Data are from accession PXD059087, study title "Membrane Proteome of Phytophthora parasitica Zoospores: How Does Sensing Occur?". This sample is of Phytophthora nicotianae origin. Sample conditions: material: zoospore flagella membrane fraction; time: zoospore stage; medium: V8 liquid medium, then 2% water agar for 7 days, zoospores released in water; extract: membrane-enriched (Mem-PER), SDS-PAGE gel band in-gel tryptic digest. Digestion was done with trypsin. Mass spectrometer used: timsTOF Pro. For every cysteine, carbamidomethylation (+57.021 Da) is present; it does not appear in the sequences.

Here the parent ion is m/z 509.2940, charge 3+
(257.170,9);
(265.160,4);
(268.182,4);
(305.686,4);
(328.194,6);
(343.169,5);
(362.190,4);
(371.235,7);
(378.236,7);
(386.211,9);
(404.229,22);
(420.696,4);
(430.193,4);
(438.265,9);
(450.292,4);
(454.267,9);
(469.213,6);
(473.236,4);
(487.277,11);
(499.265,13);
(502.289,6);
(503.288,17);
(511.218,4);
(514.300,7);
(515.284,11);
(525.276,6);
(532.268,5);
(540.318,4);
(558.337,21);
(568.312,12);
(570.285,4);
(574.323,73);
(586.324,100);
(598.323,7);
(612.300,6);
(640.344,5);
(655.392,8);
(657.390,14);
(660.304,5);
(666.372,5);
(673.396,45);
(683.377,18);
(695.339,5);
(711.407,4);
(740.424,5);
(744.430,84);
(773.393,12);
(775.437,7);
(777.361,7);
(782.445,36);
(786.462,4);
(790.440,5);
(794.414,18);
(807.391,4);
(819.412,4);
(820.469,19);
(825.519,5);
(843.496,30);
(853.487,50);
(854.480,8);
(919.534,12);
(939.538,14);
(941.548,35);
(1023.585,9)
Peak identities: 503.288 (y4), 574.323 (y5 +A), 673.396 (y6 +V), 744.430 (y7 +A), 843.496 (y8 +V), 515.284 (b5), 586.324 (b6 +A), 683.377 (b7 +P), 782.445 (b8 +V), 853.487 (b9 +A), 1023.585 (b11 +VA), 386.211 (y3-H2O), 655.392 (y6-H2O), 328.194 (y6-H2O(2+)), 568.312 (b6-H2O)
Best match: AKDSLAPVAVAVEQK (prob. 99%)
Modified residues: none; Chemical formula: C67H116N18O22; Mass error: +5.9 ppm; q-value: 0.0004; From protein: Phosphoglycerate kinase (AM587_10005329, W2GFK5); Protein's organism: Phytophthora nicotianae